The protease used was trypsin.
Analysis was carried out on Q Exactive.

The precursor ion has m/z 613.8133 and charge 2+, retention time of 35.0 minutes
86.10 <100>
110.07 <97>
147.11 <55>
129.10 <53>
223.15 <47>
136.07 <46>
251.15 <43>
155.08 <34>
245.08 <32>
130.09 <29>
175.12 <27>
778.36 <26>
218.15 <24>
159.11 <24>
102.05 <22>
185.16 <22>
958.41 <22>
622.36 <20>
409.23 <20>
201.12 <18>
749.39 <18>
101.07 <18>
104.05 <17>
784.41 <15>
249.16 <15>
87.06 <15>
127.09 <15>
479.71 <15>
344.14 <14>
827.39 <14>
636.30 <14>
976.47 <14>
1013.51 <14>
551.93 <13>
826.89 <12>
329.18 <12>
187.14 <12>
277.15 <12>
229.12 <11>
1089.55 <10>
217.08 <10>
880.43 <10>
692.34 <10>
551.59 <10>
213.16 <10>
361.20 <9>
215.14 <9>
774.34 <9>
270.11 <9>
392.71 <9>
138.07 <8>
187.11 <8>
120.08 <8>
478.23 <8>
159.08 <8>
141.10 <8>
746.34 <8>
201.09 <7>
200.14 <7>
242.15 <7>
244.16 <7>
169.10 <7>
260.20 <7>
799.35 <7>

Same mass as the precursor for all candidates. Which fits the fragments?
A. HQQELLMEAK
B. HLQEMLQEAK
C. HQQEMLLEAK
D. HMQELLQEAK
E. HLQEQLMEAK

Answer: E
Matched b and y ion counts: 7 for A, 6 for B, 4 for C, 4 for D and 9 for E.

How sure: 99%
Fragment matches: 86.10 imm L/I, 101.07 imm Q, 102.05 imm E, 104.05 imm M, 110.07 imm H, 129.10 y1-H2O, 130.09 y1-NH3, 147.11 y1, 200.14 y2-H2O, 201.09 int EA, 201.12 y2-NH3, 218.15 y2, 223.15 a2, 242.15 int LQ, 251.15 b2, 329.18 y3-H2O, 361.20 b3-H2O, 478.23 y4, 636.30 b5, 749.39 b6, 880.43 b7, 976.47 y8, 1089.55 y9